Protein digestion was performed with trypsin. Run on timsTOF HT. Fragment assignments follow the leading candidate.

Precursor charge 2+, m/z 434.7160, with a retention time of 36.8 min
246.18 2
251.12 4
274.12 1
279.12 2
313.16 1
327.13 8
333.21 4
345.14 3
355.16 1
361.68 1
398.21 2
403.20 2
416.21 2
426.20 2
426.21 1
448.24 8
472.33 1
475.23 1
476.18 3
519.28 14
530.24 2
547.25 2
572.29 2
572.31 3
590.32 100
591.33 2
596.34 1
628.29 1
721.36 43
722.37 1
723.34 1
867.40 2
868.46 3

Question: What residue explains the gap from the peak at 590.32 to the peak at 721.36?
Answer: Observed difference: 131.04. Matching residue: methionine (M). Residue mass: 131.04.

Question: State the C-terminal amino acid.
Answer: K, that is, lysine.

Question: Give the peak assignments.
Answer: y2 = 246.18; y3 = 333.21; y4 = 448.24; y5 = 519.28; y6 = 590.32; y7 = 721.36; b2 = 279.12; y6-H2O = 572.31; a2 = 251.12; p-NH3++ = 426.20; int MAA = 274.12

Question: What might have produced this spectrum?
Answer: FMAADSVK, almost certain